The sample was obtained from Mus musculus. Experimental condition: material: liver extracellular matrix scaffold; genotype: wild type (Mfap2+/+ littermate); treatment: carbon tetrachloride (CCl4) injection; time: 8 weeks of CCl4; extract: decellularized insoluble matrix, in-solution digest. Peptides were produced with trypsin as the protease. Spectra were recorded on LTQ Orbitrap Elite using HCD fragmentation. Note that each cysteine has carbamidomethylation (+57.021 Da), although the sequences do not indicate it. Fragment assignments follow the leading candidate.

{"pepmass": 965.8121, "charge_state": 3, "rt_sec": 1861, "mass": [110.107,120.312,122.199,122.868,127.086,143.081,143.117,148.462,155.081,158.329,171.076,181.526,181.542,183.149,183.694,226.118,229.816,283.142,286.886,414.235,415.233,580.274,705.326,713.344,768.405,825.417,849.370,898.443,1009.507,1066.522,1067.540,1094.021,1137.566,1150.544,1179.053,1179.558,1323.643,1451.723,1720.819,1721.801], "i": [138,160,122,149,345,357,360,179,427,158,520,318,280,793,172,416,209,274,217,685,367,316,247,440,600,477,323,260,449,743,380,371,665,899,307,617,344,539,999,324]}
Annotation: {"768.405": "y(8)", "825.417": "y(9)", "1009.507": "y(11)", "1066.522": "y(12)", "1137.566": "y(13)", "1451.723": "y(16)", "1720.819": "y(19)", "1094.021": "y(25)(2+)", "1150.544": "y(26)(2+)", "1179.053": "y(27)(2+)", "143.117": "a(2)", "127.086": "internal-GP-CO", "143.081": "internal-GP(+15.99)-CO", "155.081": "internal-GP", "171.076": "internal-GP(+15.99)", "226.118": "internal-GPA", "1179.558": "y(27)(2+) M+1"}
Proposed peptide: GLTGPIGP(+15.99)P(+15.99)GPAGAPGDKGEAGPSGPP(+15.99)GPTGAR (confidence 25%)